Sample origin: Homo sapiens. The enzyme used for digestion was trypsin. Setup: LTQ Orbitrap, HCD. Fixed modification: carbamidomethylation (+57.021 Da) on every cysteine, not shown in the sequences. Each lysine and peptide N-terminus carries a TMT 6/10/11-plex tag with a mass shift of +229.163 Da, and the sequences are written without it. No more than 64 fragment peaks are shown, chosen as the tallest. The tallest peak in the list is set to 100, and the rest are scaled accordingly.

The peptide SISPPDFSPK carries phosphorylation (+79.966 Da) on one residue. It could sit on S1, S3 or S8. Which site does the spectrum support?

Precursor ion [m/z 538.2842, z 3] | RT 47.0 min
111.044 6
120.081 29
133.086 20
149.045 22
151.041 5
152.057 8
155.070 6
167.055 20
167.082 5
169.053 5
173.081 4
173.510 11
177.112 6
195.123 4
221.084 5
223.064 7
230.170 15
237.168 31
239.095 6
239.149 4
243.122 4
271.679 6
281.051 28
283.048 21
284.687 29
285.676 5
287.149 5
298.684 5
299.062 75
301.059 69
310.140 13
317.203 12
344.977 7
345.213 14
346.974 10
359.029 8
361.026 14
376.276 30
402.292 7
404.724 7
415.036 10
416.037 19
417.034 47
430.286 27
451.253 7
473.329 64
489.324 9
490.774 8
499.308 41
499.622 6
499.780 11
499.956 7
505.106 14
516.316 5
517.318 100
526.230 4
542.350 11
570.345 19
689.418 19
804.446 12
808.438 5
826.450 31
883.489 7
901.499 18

Position of the modification: S8. Written out: SISPPDFS(+79.97)PK. Take b_3 at 517.318 and b_6 at 826.450: this evidence fits S8 and not S3. Modification at S8 explains b_2 at 430.286, b_3 at 517.318 and b_6 at 826.450; modification at S1 does not.

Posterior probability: 0.99
Explained peaks: 120.081 F immonium; 230.170 intact tag; 237.168 y_2++; 271.679 y_3-H3PO4++; 310.140 int PPD; 317.203 b_1; 345.213 y_4-H3PO4++; 376.276 y_1; 402.292 a_2; 430.286 b_2; 451.253 y_6-H3PO4++; 473.329 y_2; 489.324 a_3; 499.308 b_3-H2O; 499.780 y_7-H3PO4++; 517.318 b_3; 542.350 y_3-H3PO4; 689.418 y_4-H3PO4; 804.446 y_5-H3PO4; 808.438 b_6-H2O; 826.450 b_6; 901.499 y_6-H3PO4